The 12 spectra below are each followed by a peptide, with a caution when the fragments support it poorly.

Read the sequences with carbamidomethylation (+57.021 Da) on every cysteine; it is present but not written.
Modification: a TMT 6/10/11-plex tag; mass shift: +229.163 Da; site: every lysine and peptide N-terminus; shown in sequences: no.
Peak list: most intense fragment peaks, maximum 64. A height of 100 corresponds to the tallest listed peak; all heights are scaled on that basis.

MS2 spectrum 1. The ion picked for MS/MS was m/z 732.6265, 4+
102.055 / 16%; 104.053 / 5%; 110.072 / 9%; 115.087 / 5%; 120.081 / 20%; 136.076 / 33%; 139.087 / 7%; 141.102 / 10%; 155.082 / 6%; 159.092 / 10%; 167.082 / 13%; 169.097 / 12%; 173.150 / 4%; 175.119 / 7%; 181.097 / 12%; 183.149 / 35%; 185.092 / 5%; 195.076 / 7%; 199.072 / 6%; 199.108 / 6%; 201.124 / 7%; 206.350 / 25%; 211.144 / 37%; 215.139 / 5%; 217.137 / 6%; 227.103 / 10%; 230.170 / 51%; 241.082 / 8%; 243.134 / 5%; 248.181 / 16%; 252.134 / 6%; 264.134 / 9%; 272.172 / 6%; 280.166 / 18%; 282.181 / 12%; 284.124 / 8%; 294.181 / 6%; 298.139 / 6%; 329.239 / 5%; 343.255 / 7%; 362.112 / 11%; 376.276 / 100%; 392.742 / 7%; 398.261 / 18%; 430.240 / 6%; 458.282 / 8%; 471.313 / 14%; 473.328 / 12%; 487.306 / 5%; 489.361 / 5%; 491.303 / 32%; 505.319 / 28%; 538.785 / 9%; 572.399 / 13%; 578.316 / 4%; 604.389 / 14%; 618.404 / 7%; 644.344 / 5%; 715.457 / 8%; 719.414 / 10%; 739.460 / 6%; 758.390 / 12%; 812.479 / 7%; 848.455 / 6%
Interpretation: unidentified

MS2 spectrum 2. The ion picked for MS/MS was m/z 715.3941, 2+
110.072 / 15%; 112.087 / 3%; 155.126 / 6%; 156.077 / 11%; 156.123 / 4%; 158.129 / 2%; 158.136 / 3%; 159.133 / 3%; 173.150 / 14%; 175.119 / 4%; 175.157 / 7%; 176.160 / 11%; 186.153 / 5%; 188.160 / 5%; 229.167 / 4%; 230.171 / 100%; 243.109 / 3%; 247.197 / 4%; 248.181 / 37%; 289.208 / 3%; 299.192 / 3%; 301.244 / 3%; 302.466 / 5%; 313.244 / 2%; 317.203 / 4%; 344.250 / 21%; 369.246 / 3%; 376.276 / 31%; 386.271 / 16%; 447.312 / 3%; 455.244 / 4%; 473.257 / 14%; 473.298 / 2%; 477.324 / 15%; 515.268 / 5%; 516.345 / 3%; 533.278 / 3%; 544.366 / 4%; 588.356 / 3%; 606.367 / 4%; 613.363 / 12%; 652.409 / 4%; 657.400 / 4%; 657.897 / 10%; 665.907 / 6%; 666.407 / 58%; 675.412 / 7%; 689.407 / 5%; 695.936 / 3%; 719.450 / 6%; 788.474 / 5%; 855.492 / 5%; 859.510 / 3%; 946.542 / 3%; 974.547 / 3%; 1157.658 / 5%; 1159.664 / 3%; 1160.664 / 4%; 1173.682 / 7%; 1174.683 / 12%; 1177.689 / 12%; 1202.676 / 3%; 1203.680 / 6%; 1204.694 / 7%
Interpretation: RSAS[+79.9663]LETK
Reliability: 98%
Alternatives: none
Monoisotopic mass: 1428.7743 Da | Bond coverage: 5 of 7 | Protein: Tight junction protein 1 (TJP1, Q07157)
What each peak is: imm. R-NH3 = 112.087; tag ion = 230.171; y1+ = 376.276; b1+ = 386.271; y2+ = 477.324; a3+ = 516.345; y3-H2O+ = 588.356; y3+ = 606.367; b4-H3PO4+ = 613.363; prec-H3PO4++ = 666.407; y4+ = 719.450; y5-H3PO4+ = 788.474; b6-H3PO4+ = 855.492; y6-H3PO4+ = 859.510; y7-H3PO4+ = 946.542

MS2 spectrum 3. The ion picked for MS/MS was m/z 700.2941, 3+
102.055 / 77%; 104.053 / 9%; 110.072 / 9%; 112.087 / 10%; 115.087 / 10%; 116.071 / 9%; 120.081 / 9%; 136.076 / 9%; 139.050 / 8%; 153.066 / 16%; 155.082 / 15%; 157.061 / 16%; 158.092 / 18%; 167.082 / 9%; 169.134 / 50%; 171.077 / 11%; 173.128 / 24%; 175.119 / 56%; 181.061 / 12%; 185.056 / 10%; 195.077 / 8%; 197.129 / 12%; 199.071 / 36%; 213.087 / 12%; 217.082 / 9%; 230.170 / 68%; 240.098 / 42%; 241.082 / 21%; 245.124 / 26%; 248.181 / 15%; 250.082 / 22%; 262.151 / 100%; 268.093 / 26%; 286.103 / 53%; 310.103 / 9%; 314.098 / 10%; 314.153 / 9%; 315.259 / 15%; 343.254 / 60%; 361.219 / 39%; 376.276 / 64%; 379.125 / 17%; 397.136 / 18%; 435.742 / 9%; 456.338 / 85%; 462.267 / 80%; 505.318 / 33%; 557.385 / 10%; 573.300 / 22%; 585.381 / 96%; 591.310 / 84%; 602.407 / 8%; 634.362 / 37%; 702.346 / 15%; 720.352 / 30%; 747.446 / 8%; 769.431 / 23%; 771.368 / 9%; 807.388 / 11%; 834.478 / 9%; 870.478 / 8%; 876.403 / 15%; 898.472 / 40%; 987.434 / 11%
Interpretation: LLEDS[+79.9663]EES[+79.9663]SEETVSR
Reliability: 80%
Alternatives: LLEDS[+79.9663]EESS[+79.9663]EETVSR (prob. 15%)
Protein: Pre-mRNA-splicing factor ATP-dependent RNA helicase DHX16 (DHX16, O60231)
What each peak is (best match): imm. E = 102.055; imm. R-NH3 = 112.087; y1-NH3+ = 158.092; y1+ = 175.119; int. SE-H2O = 199.071; int. SE = 217.082; tag ion = 230.170; y2-NH3+ = 245.124; y2+ = 262.151; a1+ = 315.259; b1+ = 343.254; y3+ = 361.219; b2+ = 456.338; y4+ = 462.267; a3+ = 557.385; y5-H2O+ = 573.300; b3+ = 585.381; y5+ = 591.310; y6-H2O+ = 702.346; y6+ = 720.352; b5-H3PO4+ = 769.431; y7+ = 807.388; y8-H3PO4+ = 876.403; b6-H3PO4+ = 898.472

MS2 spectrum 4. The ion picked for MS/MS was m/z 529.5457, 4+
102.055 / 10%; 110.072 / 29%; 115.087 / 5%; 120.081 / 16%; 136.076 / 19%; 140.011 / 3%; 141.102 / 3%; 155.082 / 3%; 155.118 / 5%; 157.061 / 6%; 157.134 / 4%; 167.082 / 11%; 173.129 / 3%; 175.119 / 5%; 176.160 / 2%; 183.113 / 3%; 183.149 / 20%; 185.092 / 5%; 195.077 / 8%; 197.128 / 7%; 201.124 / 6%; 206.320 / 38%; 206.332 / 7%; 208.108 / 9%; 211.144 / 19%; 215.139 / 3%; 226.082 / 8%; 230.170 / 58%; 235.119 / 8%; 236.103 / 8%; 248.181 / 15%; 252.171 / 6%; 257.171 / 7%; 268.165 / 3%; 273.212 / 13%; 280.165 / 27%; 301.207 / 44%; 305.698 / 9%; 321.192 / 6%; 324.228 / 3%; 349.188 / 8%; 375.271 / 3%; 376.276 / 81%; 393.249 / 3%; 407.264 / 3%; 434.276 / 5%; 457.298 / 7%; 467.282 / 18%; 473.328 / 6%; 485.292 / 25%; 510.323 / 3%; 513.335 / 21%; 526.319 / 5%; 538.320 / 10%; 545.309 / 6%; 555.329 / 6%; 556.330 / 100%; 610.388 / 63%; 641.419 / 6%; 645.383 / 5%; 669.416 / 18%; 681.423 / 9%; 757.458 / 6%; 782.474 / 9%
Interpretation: APSALSSS[+79.9663]PLLTAPHK
Reliability: 65%
Alternatives: APSALSS[+79.9663]SPLLTAPHK (prob. 20%); APSALS[+79.9663]SSPLLTAPHK (prob. 15%)
Protein: Cyclic AMP-responsive element-binding protein 3-like protein 2 (CREB3L2, Q70SY1)
What each peak is (best match): imm. H = 110.072; int. PS-H2O = 167.082; int. LS-CO = 173.129; int. LS-H2O = 183.113; int. PL-CO = 183.149; int. PS = 185.092; int. LT-H2O = 197.128; int. LS = 201.124; int. PL = 211.144; int. LT = 215.139; tag ion = 230.170; int. PH = 235.119; y2++ = 257.171; a1+ = 273.212; b1+ = 301.207; y3++ = 305.698; int. PLL = 324.228; y1+ = 376.276; a3+ = 457.298; b3-H2O+ = 467.282; b3+ = 485.292; y2+ = 513.335; b4-H2O+ = 538.320; b4+ = 556.330; y3+ = 610.388; a5+ = 641.419; b5+ = 669.416; y4+ = 681.423; y5+ = 782.474

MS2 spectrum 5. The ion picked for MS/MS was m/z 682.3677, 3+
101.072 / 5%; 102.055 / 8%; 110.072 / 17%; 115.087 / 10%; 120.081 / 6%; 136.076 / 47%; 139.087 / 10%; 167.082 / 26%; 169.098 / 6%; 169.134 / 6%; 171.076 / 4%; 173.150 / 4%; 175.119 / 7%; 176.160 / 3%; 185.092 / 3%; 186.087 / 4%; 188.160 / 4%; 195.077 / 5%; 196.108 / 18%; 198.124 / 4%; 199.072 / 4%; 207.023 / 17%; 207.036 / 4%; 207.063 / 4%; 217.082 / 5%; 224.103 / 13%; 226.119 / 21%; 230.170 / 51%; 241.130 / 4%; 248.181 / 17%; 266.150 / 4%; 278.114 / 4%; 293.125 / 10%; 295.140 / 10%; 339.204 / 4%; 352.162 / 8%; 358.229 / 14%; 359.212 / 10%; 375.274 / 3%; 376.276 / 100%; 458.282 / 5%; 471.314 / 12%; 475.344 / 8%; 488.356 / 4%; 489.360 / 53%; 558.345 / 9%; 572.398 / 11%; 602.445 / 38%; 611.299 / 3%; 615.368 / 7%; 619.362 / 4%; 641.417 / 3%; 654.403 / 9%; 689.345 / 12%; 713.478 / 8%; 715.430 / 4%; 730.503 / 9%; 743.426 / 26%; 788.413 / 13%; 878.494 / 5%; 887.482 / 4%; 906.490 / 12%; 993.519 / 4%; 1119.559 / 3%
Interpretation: not identified

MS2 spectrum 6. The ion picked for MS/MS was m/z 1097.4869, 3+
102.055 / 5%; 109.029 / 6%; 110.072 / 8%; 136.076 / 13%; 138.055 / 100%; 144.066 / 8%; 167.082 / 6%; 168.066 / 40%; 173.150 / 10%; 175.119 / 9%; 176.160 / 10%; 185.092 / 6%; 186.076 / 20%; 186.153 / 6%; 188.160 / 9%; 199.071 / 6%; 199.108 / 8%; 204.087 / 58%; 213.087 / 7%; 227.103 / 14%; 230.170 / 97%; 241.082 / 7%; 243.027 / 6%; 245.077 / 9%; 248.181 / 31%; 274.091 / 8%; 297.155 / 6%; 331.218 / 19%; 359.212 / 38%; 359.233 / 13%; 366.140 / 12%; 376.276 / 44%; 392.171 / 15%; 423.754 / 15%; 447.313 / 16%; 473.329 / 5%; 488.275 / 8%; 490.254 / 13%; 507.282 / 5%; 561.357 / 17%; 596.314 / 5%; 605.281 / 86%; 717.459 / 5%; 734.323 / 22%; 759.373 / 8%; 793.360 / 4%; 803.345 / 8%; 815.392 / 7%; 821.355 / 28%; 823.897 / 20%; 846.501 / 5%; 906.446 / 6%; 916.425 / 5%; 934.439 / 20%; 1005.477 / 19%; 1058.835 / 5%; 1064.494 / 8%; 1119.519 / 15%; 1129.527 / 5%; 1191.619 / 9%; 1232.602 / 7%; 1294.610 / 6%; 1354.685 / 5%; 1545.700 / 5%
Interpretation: EMDESLANLS[+79.9663]EDEYYSEEERNAK with an M+1 precursor
Reliability: 99%
Alternatives: none
Monoisotopic mass: 3288.4423 Da | Bond coverage: 19 of 22 | Protein: Lysine-specific histone demethylase 1A (KDM1A, O60341)
What each peak is: imm. E = 102.055; imm. Y = 136.076; tag ion = 230.170; int. DE = 245.077; a1+ = 331.218; b1+ = 359.212; y4++ = 359.233; y1+ = 376.276; y5++ = 423.754; y2+ = 447.313; y6++ = 488.275; b2+ = 490.254; y3+ = 561.357; y8++ = 596.314; b3+ = 605.281; y4+ = 717.459; b4+ = 734.323; y10++ = 759.373; a5+ = 793.360; b5-H2O+ = 803.345; y11-NH3++ = 815.392; b5+ = 821.355; y11++ = 823.897; y5+ = 846.501; a6+ = 906.446; b6-H2O+ = 916.425; b6+ = 934.439; b7+ = 1005.477; prec-H3PO4+++ = 1064.494; b8+ = 1119.519; y17-H3PO4++ = 1129.527; y8+ = 1191.619; b9+ = 1232.602; y9+ = 1354.685; b12-H3PO4+ = 1545.700

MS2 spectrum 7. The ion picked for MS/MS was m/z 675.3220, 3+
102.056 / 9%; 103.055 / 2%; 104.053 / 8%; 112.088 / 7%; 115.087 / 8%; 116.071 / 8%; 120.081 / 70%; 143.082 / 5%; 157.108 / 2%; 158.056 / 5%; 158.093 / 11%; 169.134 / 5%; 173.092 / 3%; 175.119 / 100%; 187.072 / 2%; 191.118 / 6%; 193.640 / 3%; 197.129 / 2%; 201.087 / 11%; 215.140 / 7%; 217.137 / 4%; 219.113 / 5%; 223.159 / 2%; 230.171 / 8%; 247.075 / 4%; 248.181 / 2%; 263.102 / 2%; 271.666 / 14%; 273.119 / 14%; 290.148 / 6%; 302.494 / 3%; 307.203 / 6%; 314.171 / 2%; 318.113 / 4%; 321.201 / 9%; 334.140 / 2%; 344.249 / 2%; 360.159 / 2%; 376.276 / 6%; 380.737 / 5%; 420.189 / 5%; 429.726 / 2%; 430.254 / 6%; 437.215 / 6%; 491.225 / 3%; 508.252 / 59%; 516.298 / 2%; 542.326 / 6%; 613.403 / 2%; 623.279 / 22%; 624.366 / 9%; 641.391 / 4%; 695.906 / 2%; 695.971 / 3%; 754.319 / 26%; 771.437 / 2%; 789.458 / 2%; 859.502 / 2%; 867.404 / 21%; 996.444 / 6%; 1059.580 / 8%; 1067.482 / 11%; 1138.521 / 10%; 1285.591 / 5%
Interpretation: RSS[+79.9663]VFAAEIMDAFDR
Reliability: 70%
Alternatives: RS[+79.9663]SVFAAEIMDAFDR (prob. 30%)
Protein: Bcl-2-related ovarian killer protein (BOK, Q9UMX3)
What each peak is (best match): imm. E = 102.056; imm. M = 104.053; imm. R-NH3 = 112.088; int. AA-CO = 115.087; imm. F = 120.081; int. AA = 143.082; y1-H2O+ = 157.108; y1-NH3+ = 158.093; int. AE-CO = 173.092; y1+ = 175.119; int. DA = 187.072; b1++ = 193.640; int. AE = 201.087; y3++ = 219.113; tag ion = 230.171; int. MD = 247.075; int. FD = 263.102; b3-H3PO4++ = 271.666; y2-NH3+ = 273.119; y2+ = 290.148; int. AEI = 314.171; int. MDA = 318.113; b4-H3PO4++ = 321.201; int. DAF = 334.140; int. IMD = 360.159; y3-NH3+ = 420.189; b6-H3PO4++ = 430.254; y3+ = 437.215; y4-NH3+ = 491.225; y4+ = 508.252; b3-H3PO4+ = 542.326; y5+ = 623.279; b4-H3PO4+ = 641.391; y6+ = 754.319; b6-H3PO4+ = 859.502; y7+ = 867.404; y8+ = 996.444; b8-H3PO4+ = 1059.580; y9+ = 1067.482; y10+ = 1138.521; y11+ = 1285.591

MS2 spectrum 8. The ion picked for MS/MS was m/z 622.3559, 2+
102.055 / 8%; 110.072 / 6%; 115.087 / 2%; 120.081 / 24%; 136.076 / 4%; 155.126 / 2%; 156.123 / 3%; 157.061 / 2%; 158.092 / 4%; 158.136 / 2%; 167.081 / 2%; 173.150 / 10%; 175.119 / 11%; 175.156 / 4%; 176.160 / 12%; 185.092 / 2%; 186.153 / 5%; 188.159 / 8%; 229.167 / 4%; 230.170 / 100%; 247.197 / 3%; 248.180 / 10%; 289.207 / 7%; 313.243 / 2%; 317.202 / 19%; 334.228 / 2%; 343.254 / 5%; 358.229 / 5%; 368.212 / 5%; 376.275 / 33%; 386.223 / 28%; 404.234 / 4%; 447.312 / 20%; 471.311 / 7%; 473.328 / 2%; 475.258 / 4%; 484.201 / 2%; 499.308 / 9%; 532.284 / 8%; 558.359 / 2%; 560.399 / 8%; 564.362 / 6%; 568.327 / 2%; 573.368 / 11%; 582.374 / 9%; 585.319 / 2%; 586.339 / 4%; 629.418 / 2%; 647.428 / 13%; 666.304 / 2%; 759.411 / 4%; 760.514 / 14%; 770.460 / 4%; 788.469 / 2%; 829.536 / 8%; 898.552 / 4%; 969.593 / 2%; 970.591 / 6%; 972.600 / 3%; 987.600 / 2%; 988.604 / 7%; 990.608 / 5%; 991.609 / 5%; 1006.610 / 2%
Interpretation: SS[+79.9663]LSLAK
Reliability: 98%
Alternatives: none
Monoisotopic mass: 1242.6990 Da | Bond coverage: 6 of 6 | Protein: Rho guanine nucleotide exchange factor 2 (ARHGEF2, Q92974)
What each peak is: tag ion = 230.170; a1+ = 289.207; b1+ = 317.202; y1+ = 376.275; b2-H3PO4+ = 386.223; y2+ = 447.312; b2+ = 484.201; b3-H3PO4+ = 499.308; y3+ = 560.399; prec-H3PO4++ = 573.368; b4-H3PO4+ = 586.339; y4-H2O+ = 629.418; y4+ = 647.428; b4-H2O+ = 666.304; y5+ = 760.514; b6-H3PO4+ = 770.460; y6-H3PO4+ = 829.536

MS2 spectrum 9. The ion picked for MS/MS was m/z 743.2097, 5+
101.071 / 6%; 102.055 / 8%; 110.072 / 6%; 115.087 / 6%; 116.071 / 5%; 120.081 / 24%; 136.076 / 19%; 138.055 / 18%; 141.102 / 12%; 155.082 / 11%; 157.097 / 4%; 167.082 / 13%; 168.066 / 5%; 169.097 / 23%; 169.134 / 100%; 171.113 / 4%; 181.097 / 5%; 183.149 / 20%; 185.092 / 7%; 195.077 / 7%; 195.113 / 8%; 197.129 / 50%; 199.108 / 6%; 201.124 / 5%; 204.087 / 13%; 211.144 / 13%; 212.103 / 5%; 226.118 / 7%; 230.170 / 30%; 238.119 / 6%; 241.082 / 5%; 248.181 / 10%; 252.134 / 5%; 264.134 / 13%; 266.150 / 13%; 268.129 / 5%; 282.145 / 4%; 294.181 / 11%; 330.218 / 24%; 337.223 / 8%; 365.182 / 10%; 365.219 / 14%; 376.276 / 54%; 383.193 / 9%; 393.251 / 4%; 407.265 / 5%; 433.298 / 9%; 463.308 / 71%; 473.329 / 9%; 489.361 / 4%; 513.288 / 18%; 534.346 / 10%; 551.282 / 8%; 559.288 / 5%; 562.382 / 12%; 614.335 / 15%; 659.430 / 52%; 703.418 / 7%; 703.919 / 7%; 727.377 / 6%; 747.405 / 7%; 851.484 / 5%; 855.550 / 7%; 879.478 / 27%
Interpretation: unknown

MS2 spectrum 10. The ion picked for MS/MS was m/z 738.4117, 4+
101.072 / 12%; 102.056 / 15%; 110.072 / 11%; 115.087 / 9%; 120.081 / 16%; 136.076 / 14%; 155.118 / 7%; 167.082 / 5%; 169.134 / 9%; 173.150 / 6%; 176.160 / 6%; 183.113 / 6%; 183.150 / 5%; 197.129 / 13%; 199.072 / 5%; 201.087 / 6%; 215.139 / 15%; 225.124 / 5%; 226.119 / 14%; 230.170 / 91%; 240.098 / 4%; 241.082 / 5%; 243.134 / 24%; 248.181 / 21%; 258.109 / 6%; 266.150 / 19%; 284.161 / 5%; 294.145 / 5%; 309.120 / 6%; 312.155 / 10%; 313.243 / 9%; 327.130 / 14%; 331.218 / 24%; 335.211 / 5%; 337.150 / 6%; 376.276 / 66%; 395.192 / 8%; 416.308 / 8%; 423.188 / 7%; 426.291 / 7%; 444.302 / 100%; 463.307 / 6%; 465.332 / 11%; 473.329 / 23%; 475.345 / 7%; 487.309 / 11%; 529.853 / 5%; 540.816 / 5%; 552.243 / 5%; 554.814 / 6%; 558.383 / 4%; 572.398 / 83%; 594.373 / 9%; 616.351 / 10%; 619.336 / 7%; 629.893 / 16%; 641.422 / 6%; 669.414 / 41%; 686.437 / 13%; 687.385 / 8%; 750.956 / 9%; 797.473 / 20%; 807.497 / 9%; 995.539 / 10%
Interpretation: TLPQQES[+79.9663]LEIELAEEKPVK with an M+2 precursor
Reliability: 99%
Alternatives: none
Monoisotopic mass: 2947.6128 Da | Bond coverage: 14 of 18 | Protein: F-actin-uncapping protein LRRC16A (CARMIL1, Q5VZK9)
What each peak is: imm. Q = 101.072; imm. E = 102.056; int. PV-CO = 169.134; int. PV = 197.129; int. AE = 201.087; int. LE-CO = 215.139; int. LE-H2O = 225.124; int. PQ = 226.119; tag ion = 230.170; int. QE-H2O = 240.098; int. LE = 243.134; int. QE = 258.109; b1+ = 331.218; y1+ = 376.276; a2+ = 416.308; b2-H2O+ = 426.291; b2+ = 444.302; y4++ = 465.332; y2+ = 475.345; int. EK = 487.309; y5++ = 529.853; y3+ = 572.398; y6++ = 594.373; int. EEK = 616.351; y7++ = 629.893; a4+ = 641.422; b4+ = 669.414; y8++ = 686.437; int. AEEK = 687.385; y9++ = 750.956; b5+ = 797.473; y10++ = 807.497; b7-H3PO4+ = 995.539

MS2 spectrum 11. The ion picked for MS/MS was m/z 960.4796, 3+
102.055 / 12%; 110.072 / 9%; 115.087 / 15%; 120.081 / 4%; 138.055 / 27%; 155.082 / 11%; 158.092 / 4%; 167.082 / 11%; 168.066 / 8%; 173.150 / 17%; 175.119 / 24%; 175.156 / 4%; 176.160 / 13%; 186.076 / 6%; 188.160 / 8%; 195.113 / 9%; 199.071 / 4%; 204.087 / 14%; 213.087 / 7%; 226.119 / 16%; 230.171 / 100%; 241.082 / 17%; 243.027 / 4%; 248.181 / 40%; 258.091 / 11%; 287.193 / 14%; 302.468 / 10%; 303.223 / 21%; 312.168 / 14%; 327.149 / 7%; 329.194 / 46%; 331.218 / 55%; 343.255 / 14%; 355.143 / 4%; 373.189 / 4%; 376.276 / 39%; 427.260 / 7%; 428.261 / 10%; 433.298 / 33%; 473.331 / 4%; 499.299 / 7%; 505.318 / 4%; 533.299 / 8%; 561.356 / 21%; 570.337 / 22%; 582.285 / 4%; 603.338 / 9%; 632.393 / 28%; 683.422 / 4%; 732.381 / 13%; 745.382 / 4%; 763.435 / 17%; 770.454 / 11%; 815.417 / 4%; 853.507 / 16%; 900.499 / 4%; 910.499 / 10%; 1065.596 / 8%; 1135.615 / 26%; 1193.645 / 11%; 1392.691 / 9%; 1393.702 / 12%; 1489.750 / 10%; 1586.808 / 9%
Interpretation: not identified

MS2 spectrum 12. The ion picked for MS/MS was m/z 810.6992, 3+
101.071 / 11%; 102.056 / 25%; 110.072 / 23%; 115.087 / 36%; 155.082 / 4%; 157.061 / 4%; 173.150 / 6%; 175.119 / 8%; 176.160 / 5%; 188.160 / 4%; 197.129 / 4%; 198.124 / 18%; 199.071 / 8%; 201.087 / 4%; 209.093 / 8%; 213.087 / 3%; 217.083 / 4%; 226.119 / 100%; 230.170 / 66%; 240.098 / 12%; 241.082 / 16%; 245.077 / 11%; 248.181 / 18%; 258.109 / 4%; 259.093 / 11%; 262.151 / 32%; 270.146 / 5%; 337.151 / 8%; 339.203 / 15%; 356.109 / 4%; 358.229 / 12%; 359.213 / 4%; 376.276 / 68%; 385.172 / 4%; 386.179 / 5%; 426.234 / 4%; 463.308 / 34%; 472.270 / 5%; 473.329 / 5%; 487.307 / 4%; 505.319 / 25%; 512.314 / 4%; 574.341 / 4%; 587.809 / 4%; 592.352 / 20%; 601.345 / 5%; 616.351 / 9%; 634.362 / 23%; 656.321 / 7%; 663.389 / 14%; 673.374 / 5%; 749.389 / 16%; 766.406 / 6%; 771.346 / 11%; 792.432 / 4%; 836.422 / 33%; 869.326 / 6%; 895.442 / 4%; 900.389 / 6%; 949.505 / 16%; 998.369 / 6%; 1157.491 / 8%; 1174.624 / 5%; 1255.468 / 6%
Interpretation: QNS[+79.9663]DDEEQPQLSDEEK with an M+1 precursor
Reliability: 99%
Alternatives: none
Monoisotopic mass: 2428.0685 Da | Bond coverage: 11 of 15 | Protein: RNA polymerase-associated protein LEO1 (LEO1, Q8WVC0)
What each peak is: imm. Q = 101.071; imm. E = 102.056; tag ion = 230.170; int. PQL = 339.203; b1+ = 358.229; y1+ = 376.276; int. PQLS = 426.234; b2+ = 472.270; y2-H2O+ = 487.307; y2+ = 505.319; y8++ = 587.809; y3-H2O+ = 616.351; y3+ = 634.362; b4-H3PO4+ = 656.321; y4+ = 749.389; b5-H3PO4+ = 771.346; y5+ = 836.422; b5+ = 869.326; b6-H3PO4+ = 900.389; y6+ = 949.505; b6+ = 998.369; b8-H3PO4+ = 1157.491; y8+ = 1174.624; b8+ = 1255.468

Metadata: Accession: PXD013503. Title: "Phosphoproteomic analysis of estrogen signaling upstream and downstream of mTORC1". Sample source (organism): Homo sapiens. The study examines how estrogen signaling in breast cancer cells acts upstream and downstream of mTORC1 by comparing phosphoproteomes of cells treated with estrogen alone or with estrogen plus the mTOR inhibitor rapamycin. The samples were TMT-labelled and pooled, and each run holds all conditions mixed. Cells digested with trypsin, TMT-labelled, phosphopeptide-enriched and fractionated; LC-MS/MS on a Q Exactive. These spectra were measured on Q Exactive.